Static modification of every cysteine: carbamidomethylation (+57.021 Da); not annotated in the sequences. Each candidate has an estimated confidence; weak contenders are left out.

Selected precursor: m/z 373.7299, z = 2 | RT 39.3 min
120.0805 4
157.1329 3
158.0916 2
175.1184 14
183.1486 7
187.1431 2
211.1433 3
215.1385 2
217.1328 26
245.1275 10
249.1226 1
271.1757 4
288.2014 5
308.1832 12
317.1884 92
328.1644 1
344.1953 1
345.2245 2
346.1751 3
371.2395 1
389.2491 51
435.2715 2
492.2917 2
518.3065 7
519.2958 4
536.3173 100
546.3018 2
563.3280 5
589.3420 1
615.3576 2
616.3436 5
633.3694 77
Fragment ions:
175.1184 → y1
288.2014 → y2
389.2491 → y3
536.3173 → y4
633.3694 → y5
317.1884 → y5 2+
211.1433 → b2
158.0916 → y1-NH3
271.1757 → y2-NH3
371.2395 → y3-H2O
518.3065 → y4-H2O
519.2958 → y4-NH3
615.3576 → y5-H2O
616.3436 → y5-NH3
308.1832 → y5-H2O 2+
183.1486 → a2
187.1431 → int TL-CO
215.1385 → int TL
217.1328 → int PF-CO
245.1275 → int PF
249.1226 → int FT
328.1644 → int PFT-H2O
346.1751 → int PFT
120.0805 → Imm-F
Sequence: IPFTLR
Probability: 0.98
Competing matches: n/a
Precursor error: -4.6 ppm; Explained intensity: 96%; Backbone bonds with an ion: 5 of 5; Order not fixed by the main ion series: none

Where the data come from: In terms of species, the sample is from Homo sapiens. The proteins were cleaved with trypsin. The peptide ions were fragmented by HCD.